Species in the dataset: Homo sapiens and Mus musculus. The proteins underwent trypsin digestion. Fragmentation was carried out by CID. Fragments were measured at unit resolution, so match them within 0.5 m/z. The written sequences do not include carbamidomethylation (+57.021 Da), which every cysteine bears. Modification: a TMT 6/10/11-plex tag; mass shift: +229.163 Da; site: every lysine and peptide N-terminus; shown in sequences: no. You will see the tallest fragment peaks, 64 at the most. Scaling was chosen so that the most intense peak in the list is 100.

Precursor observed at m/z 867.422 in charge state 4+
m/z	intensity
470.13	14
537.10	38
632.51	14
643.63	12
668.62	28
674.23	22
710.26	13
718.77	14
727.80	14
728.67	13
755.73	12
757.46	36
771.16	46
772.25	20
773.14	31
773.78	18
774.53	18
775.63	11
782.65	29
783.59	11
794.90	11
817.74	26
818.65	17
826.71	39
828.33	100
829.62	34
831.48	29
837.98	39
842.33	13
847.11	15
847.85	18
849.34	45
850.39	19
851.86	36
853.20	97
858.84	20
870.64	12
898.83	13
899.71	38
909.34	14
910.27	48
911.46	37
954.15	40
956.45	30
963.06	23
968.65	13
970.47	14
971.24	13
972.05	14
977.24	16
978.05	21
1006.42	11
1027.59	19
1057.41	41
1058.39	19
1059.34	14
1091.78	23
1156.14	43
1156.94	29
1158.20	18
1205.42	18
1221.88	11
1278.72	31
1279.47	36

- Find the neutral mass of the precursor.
  (m/z − 1.00728) × 4 = 3465.659 Da.

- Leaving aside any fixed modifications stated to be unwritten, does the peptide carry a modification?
  Nope.

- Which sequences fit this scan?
  #1 QGSTAVHPQEATQSSWQEEVTQGPHSFQR	almost certain

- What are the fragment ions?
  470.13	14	unknown
537.10	38	y4
632.51	14	unknown
643.63	12	unknown
668.62	28	unknown
674.23	22	y5 or b5
710.26	13	unknown
718.77	14	b12 2+
727.80	14	unknown
728.67	13	unknown
755.73	12	unknown
757.46	36	unknown
771.16	46	y6
772.25	20	y6 M+1
773.14	31	b6
773.78	18	unknown
774.53	18	unknown
775.63	11	unknown
782.65	29	b13 2+
783.59	11	unknown
794.90	11	unknown
817.74	26	unknown
818.65	17	unknown
826.71	39	b14 2+
828.33	100	y7
829.62	34	unknown
831.48	29	unknown
837.98	39	unknown
842.33	13	unknown
847.11	15	unknown
847.85	18	unknown
849.34	45	unknown
850.39	19	unknown
851.86	36	unknown
853.20	97	y22 3+
858.84	20	unknown
870.64	12	unknown
898.83	13	y23 3+
899.71	38	unknown
909.34	14	unknown
910.27	48	b7
911.46	37	unknown
954.15	40	unknown
956.45	30	y8
963.06	23	b16 2+
968.65	13	unknown
970.47	14	unknown
971.24	13	unknown
972.05	14	unknown
977.24	16	unknown
978.05	21	unknown
1006.42	11	unknown
1027.59	19	unknown
1057.41	41	y9
1058.39	19	y9 M+1
1059.34	14	unknown
1091.78	23	unknown
1156.14	43	b19 2+
1156.94	29	unknown
1158.20	18	unknown
1205.42	18	b20 2+
1221.88	11	unknown
1278.72	31	unknown
1279.47	36	y22 2+

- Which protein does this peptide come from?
  Ankyrin-1 (Ank1, Q02357, Mus musculus), residues 1695 to 1723.

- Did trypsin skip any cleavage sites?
  No missed sites.